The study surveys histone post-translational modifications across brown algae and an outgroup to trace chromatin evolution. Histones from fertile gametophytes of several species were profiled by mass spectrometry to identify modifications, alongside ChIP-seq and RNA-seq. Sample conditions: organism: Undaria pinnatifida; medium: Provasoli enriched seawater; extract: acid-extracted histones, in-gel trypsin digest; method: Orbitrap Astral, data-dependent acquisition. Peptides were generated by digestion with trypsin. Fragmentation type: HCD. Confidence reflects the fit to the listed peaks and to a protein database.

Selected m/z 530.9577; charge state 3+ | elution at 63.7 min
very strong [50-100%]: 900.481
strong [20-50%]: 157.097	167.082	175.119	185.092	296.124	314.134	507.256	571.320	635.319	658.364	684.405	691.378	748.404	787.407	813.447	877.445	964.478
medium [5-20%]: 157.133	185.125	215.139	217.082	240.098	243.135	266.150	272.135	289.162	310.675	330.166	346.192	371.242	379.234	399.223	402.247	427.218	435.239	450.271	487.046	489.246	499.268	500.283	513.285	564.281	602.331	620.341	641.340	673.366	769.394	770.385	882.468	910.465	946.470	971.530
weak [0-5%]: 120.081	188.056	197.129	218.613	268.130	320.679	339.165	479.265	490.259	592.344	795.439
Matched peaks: 175.119 = y1+; 289.162 = y2+; 402.247 = y3+; 658.364 = y5+; 787.407 = y6+; 971.530 = y8+; 339.165 = b4+; 507.256 = b6+; 620.341 = b7+; 691.378 = b8+; 272.135 = y2-NH3+; 641.340 = y5-NH3+; 769.394 = y6-H2O+; 770.385 = y6-NH3+; 489.246 = b6-H2O+; 602.331 = b7-H2O+; 673.366 = b8-H2O+; 479.265 = a6+; 592.344 = a7+; 266.150 = int PPA; 379.234 = int PPAL; 450.271 = int PPALA
Top hit: PGSPPALALEQQINR - highly likely, 95%
Modified residues: none
Error: -0.8 ppm
Matched intensity: 26%
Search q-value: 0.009
Neutral mass: 1589.851 Da
Specificity: one end was not made by the enzyme